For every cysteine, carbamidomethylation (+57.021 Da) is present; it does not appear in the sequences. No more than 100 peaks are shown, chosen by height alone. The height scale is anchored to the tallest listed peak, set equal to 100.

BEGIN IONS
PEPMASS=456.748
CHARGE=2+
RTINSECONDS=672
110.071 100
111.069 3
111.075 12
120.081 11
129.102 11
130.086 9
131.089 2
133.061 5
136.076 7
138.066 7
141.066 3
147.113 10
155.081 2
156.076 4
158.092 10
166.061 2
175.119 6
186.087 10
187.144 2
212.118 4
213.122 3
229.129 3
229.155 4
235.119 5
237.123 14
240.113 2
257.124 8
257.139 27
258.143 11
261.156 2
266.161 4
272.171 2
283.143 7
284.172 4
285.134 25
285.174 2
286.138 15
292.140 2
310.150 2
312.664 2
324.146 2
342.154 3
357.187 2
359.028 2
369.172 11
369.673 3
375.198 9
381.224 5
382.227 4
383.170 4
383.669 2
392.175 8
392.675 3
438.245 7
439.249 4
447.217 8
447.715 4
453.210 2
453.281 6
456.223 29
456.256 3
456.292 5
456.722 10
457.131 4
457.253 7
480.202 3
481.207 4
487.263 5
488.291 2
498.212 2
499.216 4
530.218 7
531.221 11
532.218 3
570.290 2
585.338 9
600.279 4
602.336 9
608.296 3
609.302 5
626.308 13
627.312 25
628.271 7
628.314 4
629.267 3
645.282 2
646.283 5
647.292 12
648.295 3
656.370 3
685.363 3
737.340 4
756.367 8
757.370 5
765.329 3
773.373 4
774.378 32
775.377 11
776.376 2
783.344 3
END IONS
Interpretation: NAAAPIK(+114.04)N (85%)
Modified residues: a diglycine remnant of ubiquitin on K7; Cleavages seen: 5 of 7; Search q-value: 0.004; Protein match: Casein kinase II subunit beta (A0A0F7SF38); Protein positions: 339-346; Measured neutral mass: 911.481 Da; Order not fixed by the main ion series: N1-A2, P5-I6
Assignments:
y1: 133.061
y2: 375.198
y4: 585.338
y5: 656.370
b2: 186.087
b3: 257.124
y2-H2O: 357.187
b4-H2O: 310.150
a2: 158.092
a3: 229.129

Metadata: Sampled organism(s): Phaffia rhodozyma. Sample conditions: strain: CBS 6938; material: cells; time: 12 h culture; extract: K-ε-GG ubiquitin remnant peptide enrichment. Protease for the digest: trypsin. Spectra were recorded on Q Exactive HF-X using HCD fragmentation.